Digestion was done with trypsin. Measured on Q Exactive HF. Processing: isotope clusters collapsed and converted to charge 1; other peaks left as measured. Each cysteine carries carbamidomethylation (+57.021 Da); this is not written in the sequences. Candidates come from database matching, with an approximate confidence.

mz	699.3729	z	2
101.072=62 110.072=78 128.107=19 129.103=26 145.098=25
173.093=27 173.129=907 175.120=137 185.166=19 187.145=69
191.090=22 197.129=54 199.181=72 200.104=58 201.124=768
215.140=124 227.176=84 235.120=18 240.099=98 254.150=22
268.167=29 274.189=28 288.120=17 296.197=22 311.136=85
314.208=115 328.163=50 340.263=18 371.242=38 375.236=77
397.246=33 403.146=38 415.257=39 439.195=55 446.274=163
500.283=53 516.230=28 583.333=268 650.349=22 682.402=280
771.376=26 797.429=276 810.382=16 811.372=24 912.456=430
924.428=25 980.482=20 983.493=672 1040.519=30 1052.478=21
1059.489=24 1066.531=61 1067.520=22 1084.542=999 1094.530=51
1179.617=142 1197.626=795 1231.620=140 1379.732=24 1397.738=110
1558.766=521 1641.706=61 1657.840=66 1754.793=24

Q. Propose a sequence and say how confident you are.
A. TVLTADDVHATVR
Estimated confidence: almost certain
Could also be: none in contention

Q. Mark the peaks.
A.
imm(H): 110.072
internal TA-CO: 145.098
internal TA: 173.093
a2: 173.129
y1: 175.120
internal LT-CO: 187.145
internal LT-H2O: 197.129
b2: 201.124
internal LT: 215.140
y2: 274.189
internal TAD: 288.120
b3-H2O: 296.197
b3: 314.208
y3: 375.236
b4-H2O: 397.246
internal TADD: 403.146
b4: 415.257
y4: 446.274
y5: 583.333
y6: 682.402
y7: 797.429
y8: 912.456
y9: 983.493
y10-H2O: 1066.531
y10-NH3: 1067.520
y10: 1084.542
y11-H2O: 1179.617
y11: 1197.626
precursor: 1397.738

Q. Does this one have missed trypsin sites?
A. Count: 0.

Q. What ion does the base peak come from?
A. The peak at m/z 1084.542 is the ion y10, which here means the last 10 residues (TADDVHATVR), charge 1+.

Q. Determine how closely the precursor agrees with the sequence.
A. Calc. m/z 699.3728, error +0.1 ppm.